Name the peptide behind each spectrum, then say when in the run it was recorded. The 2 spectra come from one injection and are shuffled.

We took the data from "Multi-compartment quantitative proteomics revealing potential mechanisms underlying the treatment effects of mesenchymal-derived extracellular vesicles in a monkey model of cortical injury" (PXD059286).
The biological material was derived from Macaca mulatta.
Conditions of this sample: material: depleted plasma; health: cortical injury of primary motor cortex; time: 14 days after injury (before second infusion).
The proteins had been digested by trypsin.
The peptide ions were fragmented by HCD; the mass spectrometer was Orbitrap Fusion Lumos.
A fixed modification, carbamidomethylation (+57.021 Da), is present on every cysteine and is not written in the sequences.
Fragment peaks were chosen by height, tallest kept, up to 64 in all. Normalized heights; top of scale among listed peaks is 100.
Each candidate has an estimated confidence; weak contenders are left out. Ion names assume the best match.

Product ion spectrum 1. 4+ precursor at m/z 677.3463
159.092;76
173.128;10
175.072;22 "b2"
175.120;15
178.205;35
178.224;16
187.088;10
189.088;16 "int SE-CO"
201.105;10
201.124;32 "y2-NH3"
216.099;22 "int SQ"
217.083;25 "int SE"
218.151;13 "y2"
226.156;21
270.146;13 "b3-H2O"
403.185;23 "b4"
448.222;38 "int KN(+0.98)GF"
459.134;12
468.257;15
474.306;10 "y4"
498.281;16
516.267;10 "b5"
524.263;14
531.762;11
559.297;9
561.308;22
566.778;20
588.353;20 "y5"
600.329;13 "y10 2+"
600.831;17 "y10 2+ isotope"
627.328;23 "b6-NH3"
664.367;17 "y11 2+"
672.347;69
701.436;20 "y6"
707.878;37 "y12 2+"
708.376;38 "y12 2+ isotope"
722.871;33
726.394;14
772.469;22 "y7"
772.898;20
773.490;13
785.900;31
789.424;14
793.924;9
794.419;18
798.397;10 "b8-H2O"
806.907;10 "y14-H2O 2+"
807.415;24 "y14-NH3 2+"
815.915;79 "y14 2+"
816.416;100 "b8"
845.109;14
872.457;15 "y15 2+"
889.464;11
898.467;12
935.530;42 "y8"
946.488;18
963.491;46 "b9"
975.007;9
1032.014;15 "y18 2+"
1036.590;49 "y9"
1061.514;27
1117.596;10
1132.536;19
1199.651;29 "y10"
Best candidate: SSIDIKN(+0.98)GFISESQYTYALNKQAK, 0.95
Recorded at 82.3 min

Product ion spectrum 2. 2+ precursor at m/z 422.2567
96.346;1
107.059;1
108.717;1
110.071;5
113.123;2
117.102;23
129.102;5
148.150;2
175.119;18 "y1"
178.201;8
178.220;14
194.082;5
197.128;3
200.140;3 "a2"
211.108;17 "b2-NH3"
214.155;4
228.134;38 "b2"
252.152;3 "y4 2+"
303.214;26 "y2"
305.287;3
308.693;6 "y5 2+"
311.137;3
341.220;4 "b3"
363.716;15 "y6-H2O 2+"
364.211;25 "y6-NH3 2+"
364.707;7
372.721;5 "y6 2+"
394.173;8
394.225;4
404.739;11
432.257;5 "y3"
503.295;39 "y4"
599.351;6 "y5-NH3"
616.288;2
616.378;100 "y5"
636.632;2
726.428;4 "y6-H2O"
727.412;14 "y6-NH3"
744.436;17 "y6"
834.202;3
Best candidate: VQLAEKR, 0.99
Recorded at 23.5 min